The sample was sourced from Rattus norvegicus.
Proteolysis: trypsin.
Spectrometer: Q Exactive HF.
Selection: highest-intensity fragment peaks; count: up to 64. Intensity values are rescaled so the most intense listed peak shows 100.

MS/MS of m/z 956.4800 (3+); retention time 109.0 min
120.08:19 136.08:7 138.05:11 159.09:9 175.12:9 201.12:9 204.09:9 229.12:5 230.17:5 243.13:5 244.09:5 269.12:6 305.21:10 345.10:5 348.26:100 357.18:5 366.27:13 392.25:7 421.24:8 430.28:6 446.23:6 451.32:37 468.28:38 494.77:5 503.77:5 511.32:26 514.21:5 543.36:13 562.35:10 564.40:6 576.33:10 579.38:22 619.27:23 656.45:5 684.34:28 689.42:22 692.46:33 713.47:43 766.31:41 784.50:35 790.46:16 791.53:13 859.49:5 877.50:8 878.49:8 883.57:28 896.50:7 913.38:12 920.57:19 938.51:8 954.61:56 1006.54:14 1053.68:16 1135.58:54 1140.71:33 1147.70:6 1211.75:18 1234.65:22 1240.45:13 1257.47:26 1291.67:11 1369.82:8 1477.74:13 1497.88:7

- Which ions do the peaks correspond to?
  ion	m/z
y1 +R	175.12
y4 +AAL	430.28
y5 +L	543.36
y6 +I	656.45
y7 +G	713.47
y8 +A	784.50
y9 +V	883.57
y10 +A	954.61
y11 +V	1053.68
y12 +S	1140.71
y13 +A	1211.75
y15 +GT	1369.82
y16 +Q	1497.88
b1 +(+304.21)-Y	468.28
b2 +C(+47.98)	619.27
b3 +M(+15.99)	766.31
b4 +F	913.38
b7 +NDD	1257.47
b7-NH3	1240.45
int(DI-CO)	201.12
int(DI)	229.12
int(NDD)	345.10
int(DIQ)	357.18
immonium F	120.08
immonium Y	136.08
cleaved tag	305.21

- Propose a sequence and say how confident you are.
  (+304.21)-YC(+47.98)M(+15.99)FNDDIQGTASVAVAGILAALR
Certainty: 90%

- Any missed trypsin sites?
  No, none.

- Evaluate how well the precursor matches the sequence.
  By calculation the m/z is 956.4795, which means an error of +0.6 ppm.

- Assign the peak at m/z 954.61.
  The ion y10 gives the peak at m/z 954.61; it corresponds to the last 10 residues (AVAGILAALR), charge 1+.